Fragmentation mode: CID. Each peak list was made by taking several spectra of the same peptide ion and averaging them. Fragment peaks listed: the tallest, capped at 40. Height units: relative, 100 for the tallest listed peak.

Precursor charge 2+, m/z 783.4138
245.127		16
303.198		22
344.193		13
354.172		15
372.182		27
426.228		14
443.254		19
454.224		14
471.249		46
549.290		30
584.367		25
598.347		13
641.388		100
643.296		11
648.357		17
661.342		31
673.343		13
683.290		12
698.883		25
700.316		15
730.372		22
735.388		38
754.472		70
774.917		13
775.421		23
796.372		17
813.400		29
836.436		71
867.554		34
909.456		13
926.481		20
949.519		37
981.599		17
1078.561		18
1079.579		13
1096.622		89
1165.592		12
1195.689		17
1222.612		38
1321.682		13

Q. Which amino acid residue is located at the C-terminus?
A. Arginine, symbol R.

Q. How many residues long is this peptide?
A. 15 residues long.

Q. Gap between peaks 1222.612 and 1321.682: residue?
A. Observed 99.070, residue mass 99.068, matched to valine (V).

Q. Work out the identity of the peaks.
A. 245.127: b2+, 344.193: b3+, 549.290: y5+, 648.357: y6+, 661.342: y13++, 730.372: b7+, 735.388: y7+, 813.400: b8-H2O+, 836.436: y8+, 949.519: y9+, 1078.561: y10+, 1079.579: y10+ 13C, 1165.592: y11+, 1222.612: y12+, 1321.682: y13+

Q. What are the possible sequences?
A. MLVGSEITSVSSISR (0.99)